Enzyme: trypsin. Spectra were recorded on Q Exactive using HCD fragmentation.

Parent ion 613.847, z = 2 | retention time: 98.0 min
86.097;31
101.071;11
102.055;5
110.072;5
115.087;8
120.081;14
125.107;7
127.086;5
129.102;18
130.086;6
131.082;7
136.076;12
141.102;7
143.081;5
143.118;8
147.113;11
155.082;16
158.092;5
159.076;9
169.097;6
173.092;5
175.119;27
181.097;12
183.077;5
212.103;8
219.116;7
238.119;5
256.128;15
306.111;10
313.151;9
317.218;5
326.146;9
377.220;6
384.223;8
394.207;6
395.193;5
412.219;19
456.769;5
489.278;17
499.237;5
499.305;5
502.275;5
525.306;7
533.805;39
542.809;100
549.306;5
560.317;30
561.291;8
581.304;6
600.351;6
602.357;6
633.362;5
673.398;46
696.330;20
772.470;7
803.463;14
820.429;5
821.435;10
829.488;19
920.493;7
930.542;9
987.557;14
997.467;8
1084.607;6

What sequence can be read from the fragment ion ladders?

The precursor m/z of 613.847 at charge 2+ translates to a neutral mass of 1225.679 Da.

From the C-terminus, the y series, with water plus one proton (19.018) as its origin:
y1 175.119: +156.101 = R
y 489.278: +314.159 = a gap that fits K + W (order open)
y 560.317: +71.039 = A
y 673.398: +113.081 = L/I
y 772.470: +99.072 = V
y 829.488: +57.018 = G
y 930.542: +101.054 = T
y 987.557: +57.015 = G
y 1084.607: +97.050 = P
From the last y ion up to MH+: 142.08 = a mass that would fit A + A

So far the sequence reads (142.08 Da)PGTGVLA(314.159 Da)R, with masses in place of the unread parts. I and L are not distinguished.

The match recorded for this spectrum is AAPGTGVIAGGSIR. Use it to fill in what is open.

142.08 Da is AA, whose residues add up to 142.074.
314.159 Da is GGSI, whose residues add up to 314.159.
Whole peptide: calculated 1225.678 Da, measured 1225.679.

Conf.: high, 99%
Peak identities: imm. L/I 86.10, a2 115.09, int(PG-CO) 127.09, int(GT-CO) 131.08, int(AP-CO) 141.10, b2 143.08, int(PG) 155.08, y1-NH3 158.09, int(GT) 159.08, int(AP) 169.10, y1 175.12, int(PGT-H2O) 238.12, int(PGT) 256.13, int(PGTG) 313.15, int(PGTGV) 412.22, y10-H2O(2+) 456.77, y5 489.28, int(PGTGVI) 525.31, y12-H2O(2+) 533.81, y12(2+) 542.81, y6 560.32, y7 673.40, y8 772.47, y9 829.49, y10 930.54, y11 987.56, y12 1084.61